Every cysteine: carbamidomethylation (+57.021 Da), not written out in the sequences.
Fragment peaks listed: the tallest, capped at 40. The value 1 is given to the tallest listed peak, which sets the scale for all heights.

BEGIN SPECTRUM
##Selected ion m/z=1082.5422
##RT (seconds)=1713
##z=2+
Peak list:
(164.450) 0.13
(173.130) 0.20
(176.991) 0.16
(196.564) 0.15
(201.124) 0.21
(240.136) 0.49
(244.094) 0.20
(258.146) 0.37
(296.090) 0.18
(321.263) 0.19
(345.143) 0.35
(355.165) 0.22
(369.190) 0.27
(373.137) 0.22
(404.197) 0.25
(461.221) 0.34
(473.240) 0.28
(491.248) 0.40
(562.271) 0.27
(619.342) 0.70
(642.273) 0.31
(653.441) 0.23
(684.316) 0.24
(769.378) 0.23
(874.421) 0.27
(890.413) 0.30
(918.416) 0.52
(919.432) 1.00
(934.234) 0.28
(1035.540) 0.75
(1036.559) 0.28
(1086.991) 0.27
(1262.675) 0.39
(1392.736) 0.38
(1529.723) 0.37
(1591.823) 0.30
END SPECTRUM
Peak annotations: 491.248: y4, 619.342: y5 +K, 1035.540: y9, 1591.823: y14, 201.124: b2 +IS, 258.146: b3 +G, 473.240: y4-H2O, 240.136: b3-H2O, 642.273: b7-H2O, 173.130: a2, 345.143: internal-ENT, 373.137: internal-GAED
Peptide: ISGAEDSIENIDTTVKENTK
Estimated confidence: 90%
Close rivals: nothing close
Modified residues: none
Calculated mass: 2163.0543 Da
Share of listed intensity explained: 39%
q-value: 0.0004
Order taken from the database: I1-S2, A4-D6, S7-I11, D12-V15, E17-K20

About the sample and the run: Species of origin: Mus musculus. Experimental condition: strain: C57BL/6; material: testis extract; genotype: Mael knockout; time: 3 months of age; treatment: anti-ORF1p immunoprecipitation; rnase treatment: none. The proteins had been digested by trypsin. Setup: Q Exactive, HCD.